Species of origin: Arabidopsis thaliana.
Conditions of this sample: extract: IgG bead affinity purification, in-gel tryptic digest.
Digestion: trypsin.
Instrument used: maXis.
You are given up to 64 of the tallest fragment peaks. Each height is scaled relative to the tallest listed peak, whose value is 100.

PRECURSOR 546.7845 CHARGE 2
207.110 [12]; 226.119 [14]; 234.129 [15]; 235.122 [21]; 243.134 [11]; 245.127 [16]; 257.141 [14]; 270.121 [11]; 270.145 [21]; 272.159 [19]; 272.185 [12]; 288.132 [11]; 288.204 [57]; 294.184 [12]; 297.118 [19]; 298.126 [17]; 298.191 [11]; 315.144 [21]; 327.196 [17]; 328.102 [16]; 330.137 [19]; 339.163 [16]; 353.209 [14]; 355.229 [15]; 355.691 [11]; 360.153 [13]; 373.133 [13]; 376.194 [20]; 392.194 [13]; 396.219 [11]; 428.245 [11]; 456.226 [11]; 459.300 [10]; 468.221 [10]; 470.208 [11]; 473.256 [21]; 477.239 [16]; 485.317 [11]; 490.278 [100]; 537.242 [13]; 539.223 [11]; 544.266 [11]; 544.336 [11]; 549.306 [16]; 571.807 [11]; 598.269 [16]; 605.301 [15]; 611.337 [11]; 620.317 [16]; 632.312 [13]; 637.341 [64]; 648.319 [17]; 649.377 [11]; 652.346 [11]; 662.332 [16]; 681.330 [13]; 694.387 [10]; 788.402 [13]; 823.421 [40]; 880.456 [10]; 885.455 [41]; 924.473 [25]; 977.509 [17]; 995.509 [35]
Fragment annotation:
- y4, 490.278
- y5, 637.341
- y6, 823.421
- y8, 995.509
- y7, 924.473
- b3, 270.145
- y3-NH3, 376.194
- y5-NH3, 620.317
- int(FPF), 392.194
- b4, 456.226
Peptide: PATWFPFAR [0.99]
Mods: none
Monoisotopic mass: 1091.5553 Da
Precursor error: -0.7 ppm
Matched intensity: 30%